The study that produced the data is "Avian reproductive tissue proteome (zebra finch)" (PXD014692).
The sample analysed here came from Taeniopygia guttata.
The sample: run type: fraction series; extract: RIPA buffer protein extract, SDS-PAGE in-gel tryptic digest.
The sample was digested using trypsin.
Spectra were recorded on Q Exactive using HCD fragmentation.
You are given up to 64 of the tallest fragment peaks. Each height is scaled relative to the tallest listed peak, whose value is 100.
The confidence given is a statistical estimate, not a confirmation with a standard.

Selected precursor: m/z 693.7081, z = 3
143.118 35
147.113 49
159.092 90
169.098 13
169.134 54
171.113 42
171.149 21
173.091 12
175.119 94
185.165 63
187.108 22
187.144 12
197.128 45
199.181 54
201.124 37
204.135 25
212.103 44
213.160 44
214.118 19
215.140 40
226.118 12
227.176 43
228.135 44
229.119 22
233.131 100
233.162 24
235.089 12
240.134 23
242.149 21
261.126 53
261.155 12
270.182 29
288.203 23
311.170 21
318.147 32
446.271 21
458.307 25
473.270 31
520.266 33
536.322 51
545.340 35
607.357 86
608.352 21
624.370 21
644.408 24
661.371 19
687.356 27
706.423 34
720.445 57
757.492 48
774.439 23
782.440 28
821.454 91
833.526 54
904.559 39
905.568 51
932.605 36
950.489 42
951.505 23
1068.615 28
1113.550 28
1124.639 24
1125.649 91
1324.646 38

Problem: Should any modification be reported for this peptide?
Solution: No, there is none to report.

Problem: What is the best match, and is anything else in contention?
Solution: LVGLSATLPNYEDVATFLR
Match confidence: 0.99
Other possibilities: none close

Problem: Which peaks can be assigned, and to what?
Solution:
mz,ion
175.119,y1
185.165,a2
213.160,b2
270.182,b3
288.203,y2
536.322,y4
607.357,y5
624.370,b7-H2O
706.423,y6
821.454,y7
950.489,y8
1113.550,y9
1324.646,y11

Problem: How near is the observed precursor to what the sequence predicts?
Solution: Compared with the calculated m/z (693.7089), the error amounts to -1.1 ppm.

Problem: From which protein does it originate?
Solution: Activating signal cointegrator 1 complex subunit 3 (A0A674H8S4), residues 648 to 666; the same sequence is also encoded elsewhere (other genes: 3).

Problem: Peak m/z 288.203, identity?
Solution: The ion y2 accounts for m/z 288.203: the last 2 residues (LR), charge 1+.

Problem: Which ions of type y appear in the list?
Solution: y1, y2, y4, y5, y6, y7, y8, y9 and y11.